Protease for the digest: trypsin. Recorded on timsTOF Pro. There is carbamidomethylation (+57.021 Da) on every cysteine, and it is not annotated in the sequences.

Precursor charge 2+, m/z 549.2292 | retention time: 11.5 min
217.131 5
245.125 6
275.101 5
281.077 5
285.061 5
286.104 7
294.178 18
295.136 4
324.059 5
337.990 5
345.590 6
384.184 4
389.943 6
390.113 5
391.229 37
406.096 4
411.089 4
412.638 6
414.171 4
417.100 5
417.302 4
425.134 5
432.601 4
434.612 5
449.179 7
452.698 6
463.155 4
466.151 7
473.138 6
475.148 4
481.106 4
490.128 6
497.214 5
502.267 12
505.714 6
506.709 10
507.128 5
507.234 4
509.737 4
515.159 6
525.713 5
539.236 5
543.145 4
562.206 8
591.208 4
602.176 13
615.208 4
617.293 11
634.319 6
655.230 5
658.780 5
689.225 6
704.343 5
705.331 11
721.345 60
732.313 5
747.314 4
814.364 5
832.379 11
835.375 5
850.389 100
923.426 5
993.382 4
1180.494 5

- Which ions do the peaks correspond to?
  294.178: y2 +FK, 391.229: y3 +P, 634.319: y5 +NE, 721.345: y6 +S, 850.389: y7 +E, 505.714: y8^2 +C, 502.267: y4-H2O, 617.293: y5-NH3, 832.379: y7-H2O, 993.382: y8-NH3, 689.225: b6-H2O, 217.131: int PF-CO, 245.125: int PF

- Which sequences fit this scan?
  * SCESNEPFK (confidence 99%)

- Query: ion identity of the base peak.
  The m/z 850.389 peak is y7, meaning the last 7 residues (ESNEPFK), charge 1+.

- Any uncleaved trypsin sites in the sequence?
  No missed cleavages.